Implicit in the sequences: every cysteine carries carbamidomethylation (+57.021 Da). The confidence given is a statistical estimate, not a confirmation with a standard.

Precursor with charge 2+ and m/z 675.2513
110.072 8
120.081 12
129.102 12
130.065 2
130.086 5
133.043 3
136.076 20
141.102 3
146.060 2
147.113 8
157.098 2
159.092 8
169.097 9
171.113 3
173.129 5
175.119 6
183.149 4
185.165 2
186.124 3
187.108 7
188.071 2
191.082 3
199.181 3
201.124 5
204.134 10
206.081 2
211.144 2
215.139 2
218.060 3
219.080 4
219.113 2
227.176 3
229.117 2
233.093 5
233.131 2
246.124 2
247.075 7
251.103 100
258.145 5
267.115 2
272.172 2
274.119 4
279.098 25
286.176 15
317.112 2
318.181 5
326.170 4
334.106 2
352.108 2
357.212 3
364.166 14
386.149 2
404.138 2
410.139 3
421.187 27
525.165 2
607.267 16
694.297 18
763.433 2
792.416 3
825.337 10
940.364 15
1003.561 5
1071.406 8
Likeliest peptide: DYMDMSWGCGK [0.99]
PTMs: only the fixed ones; Precursor mass error: -0.4 ppm; Explained intensity: 70%; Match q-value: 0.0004; Precursor neutral mass: 1348.488 Da; Order taken from the database: D1-Y2
Annotated peaks:
y1-18 129.102
y1-17 130.086
imm(C(cam)) 133.043
imm(Y) 136.076
y1 147.113
imm(W) 159.092
y2-18 186.124
y2-17 187.108
y2 204.134
GC internal 218.060
MS internal 219.080
SW-28 internal 246.124
MD internal 247.075
a2 251.103
SW internal 274.119
b2 279.098
DMS internal 334.106
y3 364.166
WGC internal 404.138
b3 410.139
y4 421.187
b4 525.165
y5 607.267
y6 694.297
y7 825.337
y8 940.364
y9 1071.406

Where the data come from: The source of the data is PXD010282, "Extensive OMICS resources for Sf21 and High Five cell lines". Species listed for the study: Spodoptera frugiperda and Trichoplusia ni. Proteolysis was carried out with trypsin. Where isotope peaks gave a fragment's charge, it was converted to its singly charged m/z.